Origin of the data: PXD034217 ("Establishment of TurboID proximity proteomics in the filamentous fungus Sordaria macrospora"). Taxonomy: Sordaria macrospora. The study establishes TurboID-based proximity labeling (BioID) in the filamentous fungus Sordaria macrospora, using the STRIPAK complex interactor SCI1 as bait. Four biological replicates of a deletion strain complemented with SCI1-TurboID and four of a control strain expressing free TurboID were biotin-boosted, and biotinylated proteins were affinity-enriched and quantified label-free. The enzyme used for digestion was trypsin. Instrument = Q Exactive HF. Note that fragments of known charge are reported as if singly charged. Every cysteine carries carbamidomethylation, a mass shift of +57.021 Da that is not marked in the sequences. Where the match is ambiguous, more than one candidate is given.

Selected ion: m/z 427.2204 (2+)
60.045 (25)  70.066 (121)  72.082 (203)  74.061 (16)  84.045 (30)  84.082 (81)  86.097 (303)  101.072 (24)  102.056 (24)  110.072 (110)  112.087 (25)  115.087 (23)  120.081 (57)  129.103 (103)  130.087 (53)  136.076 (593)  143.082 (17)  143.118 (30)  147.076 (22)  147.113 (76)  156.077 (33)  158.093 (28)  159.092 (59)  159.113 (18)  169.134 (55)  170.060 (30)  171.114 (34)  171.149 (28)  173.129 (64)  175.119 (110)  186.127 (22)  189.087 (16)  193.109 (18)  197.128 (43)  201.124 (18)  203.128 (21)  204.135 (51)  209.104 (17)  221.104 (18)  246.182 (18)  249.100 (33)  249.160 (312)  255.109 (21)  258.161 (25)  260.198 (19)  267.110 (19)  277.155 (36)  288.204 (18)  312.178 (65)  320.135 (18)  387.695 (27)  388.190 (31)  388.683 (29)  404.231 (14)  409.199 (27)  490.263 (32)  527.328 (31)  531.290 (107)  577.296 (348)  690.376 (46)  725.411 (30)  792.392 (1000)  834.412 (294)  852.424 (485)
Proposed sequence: YISNTAGK (strong, 90%)
Modified residues: none
Calculated monoisotopic mass: 852.4341 Da
Backbone bonds with an ion: 5 of 7
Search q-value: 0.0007
Organism: Sordaria macrospora
Precursor neutral mass: 852.426 Da
Order not fixed by the main ion series: N4-A6
Matched peaks: 147.11 (y1) | 204.14 (y2) | 490.26 (y5) | 577.30 (y6) | 690.38 (y7) | 277.16 (b2) | 129.10 (y1-H2O) | 130.09 (y1-NH3) | 249.16 (a2) | 60.05 (imm S) | 74.06 (imm T) | 84.08 (imm K-NH3) | 86.10 (imm L/I) | 136.08 (imm Y)